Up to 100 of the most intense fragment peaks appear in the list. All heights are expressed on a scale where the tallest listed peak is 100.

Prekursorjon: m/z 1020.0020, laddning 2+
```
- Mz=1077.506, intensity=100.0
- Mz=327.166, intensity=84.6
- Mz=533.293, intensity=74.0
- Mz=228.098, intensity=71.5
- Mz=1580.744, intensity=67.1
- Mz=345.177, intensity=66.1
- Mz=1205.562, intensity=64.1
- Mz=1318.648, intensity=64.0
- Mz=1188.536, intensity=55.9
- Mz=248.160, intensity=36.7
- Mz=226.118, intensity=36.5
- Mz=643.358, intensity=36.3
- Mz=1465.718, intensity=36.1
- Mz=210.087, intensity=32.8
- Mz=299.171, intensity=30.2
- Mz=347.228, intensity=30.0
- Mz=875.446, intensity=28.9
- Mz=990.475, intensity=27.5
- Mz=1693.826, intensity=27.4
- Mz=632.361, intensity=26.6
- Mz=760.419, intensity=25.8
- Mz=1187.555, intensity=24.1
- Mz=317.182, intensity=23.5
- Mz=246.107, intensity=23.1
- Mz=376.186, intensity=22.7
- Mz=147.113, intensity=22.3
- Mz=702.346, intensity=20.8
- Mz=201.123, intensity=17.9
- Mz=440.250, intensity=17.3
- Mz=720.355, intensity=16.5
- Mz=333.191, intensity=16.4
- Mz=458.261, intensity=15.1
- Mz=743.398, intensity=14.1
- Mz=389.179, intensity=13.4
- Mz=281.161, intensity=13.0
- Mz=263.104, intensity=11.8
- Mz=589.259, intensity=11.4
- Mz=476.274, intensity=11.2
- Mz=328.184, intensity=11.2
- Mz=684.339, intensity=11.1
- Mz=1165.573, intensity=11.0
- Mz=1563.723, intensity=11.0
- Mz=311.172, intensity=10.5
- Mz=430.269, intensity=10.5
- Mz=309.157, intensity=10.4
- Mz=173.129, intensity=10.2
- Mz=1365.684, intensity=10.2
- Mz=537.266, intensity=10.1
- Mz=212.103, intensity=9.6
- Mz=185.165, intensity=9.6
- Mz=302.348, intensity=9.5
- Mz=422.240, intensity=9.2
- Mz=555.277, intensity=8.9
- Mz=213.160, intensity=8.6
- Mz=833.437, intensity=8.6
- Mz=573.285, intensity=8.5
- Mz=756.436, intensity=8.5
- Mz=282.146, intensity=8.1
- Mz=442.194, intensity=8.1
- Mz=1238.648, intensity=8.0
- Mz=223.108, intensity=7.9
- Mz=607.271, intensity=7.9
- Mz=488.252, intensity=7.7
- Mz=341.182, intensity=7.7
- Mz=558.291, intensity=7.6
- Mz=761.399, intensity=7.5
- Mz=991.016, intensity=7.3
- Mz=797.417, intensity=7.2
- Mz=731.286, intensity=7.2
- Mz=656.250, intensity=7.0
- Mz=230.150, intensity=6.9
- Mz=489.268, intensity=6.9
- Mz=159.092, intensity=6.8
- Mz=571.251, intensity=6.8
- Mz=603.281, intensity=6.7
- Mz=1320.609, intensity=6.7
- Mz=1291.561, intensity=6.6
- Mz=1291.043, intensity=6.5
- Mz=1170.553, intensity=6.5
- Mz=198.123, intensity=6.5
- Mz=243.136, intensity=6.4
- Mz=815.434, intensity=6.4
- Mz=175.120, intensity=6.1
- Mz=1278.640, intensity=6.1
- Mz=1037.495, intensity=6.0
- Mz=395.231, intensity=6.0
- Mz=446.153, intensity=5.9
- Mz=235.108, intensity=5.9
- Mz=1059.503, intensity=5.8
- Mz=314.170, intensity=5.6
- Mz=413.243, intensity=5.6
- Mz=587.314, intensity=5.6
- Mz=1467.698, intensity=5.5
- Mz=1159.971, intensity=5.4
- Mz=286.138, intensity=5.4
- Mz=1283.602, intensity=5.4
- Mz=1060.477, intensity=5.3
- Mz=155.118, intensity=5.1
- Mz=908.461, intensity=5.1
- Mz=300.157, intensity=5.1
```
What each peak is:
1077.51 → y10
327.17 → b4-H2O
533.29 → y5
228.10 → b3-H2O
1580.74 → y14
345.18 → b4
1205.56 → y11
1318.65 → y12
1188.54 → y11-NH3
248.16 → y2
1465.72 → y13
347.23 → y3
875.45 → y8
990.48 → y9
1693.83 → y15
632.36 → y6
760.42 → y7
1187.56 → y11-H2O
317.18 → a4
246.11 → b3
376.19 → internal IDF
147.11 → y1
702.35 → b7-H2O
201.12 → internal TV
440.25 → b5-H2O
720.36 → b7
458.26 → b5
743.40 → y7-NH3
263.10 → internal DF
476.27 → y4
328.18 → internal VID
1563.72 → y14-NH3
430.27 → a5
173.13 → internal TV-CO
185.17 → internal VI-CO
555.28 → b6-H2O
213.16 → internal VI
833.44 → b8
573.29 → b6
230.15 → y2-H2O
489.27 → internal IDFL
603.28 → y11++
815.43 → b8-H2O
446.15 → internal QSDD
235.11 → internal DF-CO
1059.50 → y10-H2O
286.14 → internal VGE
1060.48 → y10-NH3
Possible sequences:
1. GSTVIDFLQSDDQVGEVTK at M+1, probable
Formula: C87H140N22O34 | Matched intensity: 71% | Backbone bonds with an ion: 16 of 18

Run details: The sample under study is from Giardia duodenalis assemblage B. The study tests how stable transfection with a plasmid expressing a foreign gene (E. coli glucuronidase A, GusA, with a puromycin resistance marker) changes the whole proteome of Giardia lamblia WBC6 trophozoites. Untransfected and GusA-transfected trophozoites were compared by label-free shotgun proteomics with three biological replicates each and three repeat injections. Sample details: strain: WBC6; material: trophozoites; genotype: wild type (untransfected); medium: modified TYI-S-33. Proteins were cut into peptides with trypsin. The peptide ions were fragmented by HCD; the mass spectrometer was Q Exactive HF.